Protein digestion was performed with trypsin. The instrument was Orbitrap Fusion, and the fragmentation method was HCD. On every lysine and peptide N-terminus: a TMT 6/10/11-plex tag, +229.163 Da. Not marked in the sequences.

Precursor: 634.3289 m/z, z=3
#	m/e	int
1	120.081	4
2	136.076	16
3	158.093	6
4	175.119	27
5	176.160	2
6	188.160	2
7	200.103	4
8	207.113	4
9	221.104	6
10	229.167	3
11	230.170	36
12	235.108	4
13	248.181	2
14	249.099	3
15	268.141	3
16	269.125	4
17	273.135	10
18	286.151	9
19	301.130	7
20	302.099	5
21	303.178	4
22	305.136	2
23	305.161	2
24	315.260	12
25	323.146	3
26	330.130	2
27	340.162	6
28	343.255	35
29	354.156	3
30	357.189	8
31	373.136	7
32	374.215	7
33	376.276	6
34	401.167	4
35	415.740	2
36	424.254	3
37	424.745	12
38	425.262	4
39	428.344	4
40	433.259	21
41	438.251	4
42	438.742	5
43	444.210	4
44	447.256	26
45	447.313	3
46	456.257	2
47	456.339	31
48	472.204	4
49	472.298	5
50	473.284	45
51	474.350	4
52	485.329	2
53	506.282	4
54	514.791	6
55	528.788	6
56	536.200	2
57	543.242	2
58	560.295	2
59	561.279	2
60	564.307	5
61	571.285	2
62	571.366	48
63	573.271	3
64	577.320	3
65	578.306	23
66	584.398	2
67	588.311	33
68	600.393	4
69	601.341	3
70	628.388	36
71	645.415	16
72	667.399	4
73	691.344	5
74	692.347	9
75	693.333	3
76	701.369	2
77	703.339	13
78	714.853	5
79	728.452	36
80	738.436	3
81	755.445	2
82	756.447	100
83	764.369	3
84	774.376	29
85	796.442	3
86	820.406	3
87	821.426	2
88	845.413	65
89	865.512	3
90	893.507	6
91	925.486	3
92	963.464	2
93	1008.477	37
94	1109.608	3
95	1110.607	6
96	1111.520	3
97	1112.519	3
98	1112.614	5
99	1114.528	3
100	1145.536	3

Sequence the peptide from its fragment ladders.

Charge 3+ and m/z 634.3289 put the neutral mass of the precursor at 1899.965 Da.

y ladder as read from the C-terminus, with water plus a proton (19.018) as the base:
y1 175.119: +156.101 = R
y2 303.178: +128.059 = Q
y3 374.215: +71.037 = A
y4 473.284: +99.069 = V
y5 588.311: +115.027 = D
y6 703.339: +115.028 = D
y7 774.376: +71.037 = A
y8 845.413: +71.037 = A
y9 1008.477: +163.064 = Y
y10 1145.536: +137.059 = H
Mass difference, last y ion to MH+: 755.44 = an open gap

b-ion series, N-terminus onward, starting at 1.007 (a proton):
b1 343.255: +342.248 = L/I with the terminal +229.16
b2 456.339: +113.084 = L/I
b3 571.366: +115.027 = D
b4 628.388: +57.022 = G
b5 756.447: +128.059 = Q
b6 893.507: +137.060 = H

matched_peptide = LIDGQHYAADDVAQR; calculated_mass = 1899.964 Da. The steps do not tell L from I, so the letters chosen there are not shown by the ladders.

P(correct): 99%
Explained peaks: 756.447 b5, 845.413 y8, 571.366 b3, 473.284 y4, 1008.477 y9, 728.452 a5, 628.388 b4, 230.170 cleaved tag, 343.255 b1, 588.311 y5, 456.339 b2, 774.376 y7, 175.119 y1, 447.256 b6²⁺, 136.076 immonium Y, 703.339 y6, 315.260 a1, 273.135 internal-HY-CO, 286.151 y2-NH3, 357.189 y3-NH3, 301.130 internal-HY, 374.215 y3, 373.136 internal-AADD, 528.788 b7²⁺, 893.507 b6, 158.093 y1-NH3, 302.099 internal-ADD, 714.853 b11²⁺, 438.742 b6-NH3²⁺, 564.307 b8²⁺, 200.103 internal-AQ, 428.344 a2, 401.167 internal-ADDV, 438.251 b6-H2O²⁺, 235.108 internal-YA, 303.178 y2, 600.393 a4, 444.210 y12³⁺, 207.113 internal-YA-CO, 865.512 a6, 323.146 internal-GQH, 573.271 y10²⁺, 738.436 b5-H2O, 1145.536 y10, 330.130 internal-DDV, 456.257 y4-NH3, 571.285 y5-NH3
Probable co-eluting peptide: LEEGYAK, charge 2, m/z 634.37; its peaks: 376.276 y1, 447.313 y2, 472.298 b2, 601.341 b3, 667.399 y4, 796.442 y5, 821.426 b5, 925.486 y6